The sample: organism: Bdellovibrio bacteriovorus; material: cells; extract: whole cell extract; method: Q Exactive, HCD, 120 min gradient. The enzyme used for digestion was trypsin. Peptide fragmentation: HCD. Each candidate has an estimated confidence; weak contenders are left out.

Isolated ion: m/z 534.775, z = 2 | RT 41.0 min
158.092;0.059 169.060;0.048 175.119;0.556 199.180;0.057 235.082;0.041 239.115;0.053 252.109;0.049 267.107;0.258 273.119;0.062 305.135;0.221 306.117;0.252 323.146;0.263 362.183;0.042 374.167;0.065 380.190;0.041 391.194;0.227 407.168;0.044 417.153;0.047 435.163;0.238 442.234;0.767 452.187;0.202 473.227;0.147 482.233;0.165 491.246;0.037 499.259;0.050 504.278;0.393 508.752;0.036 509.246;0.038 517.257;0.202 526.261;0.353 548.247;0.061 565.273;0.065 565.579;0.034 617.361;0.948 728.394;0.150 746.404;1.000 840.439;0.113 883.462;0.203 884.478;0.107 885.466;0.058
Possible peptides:
1. ANHEILTDR - 99%
Modifications: none; Elemental formula: C44H73N15O16; Calculated monoisotopic mass: 1067.5360 Da; Matched intensity: 86%; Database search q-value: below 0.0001; Source protein: Restriction endonuclease type I HsdR N-terminal domain-containing protein (Bd2673, Q6MJU5); Protein positions: 221-229; Residues whose order the peaks leave open: T7-D8
Ions assigned: 175.119 = y(1); 391.194 = y(3); 504.278 = y(4); 617.361 = y(5); 746.404 = y(6); 883.462 = y(7); 442.234 = y(7)^2; 499.259 = y(8)^2; 323.146 = b(3); 452.187 = b(4); 565.273 = b(5); 273.119 = y(2)-NH3; 374.167 = y(3)-NH3; 728.394 = y(6)-H2O; 169.060 = b(2)-NH3; 305.135 = b(3)-H2O; 306.117 = b(3)-NH3; 435.163 = b(4)-NH3; 548.247 = b(5)-NH3; 158.092 = a(2); 526.261 = precursor-NH3^2; 239.115 = int(HE-CO); 252.109 = int(NH); 267.107 = int(HE); 362.183 = int(HEI-H2O); 380.190 = int(HEI)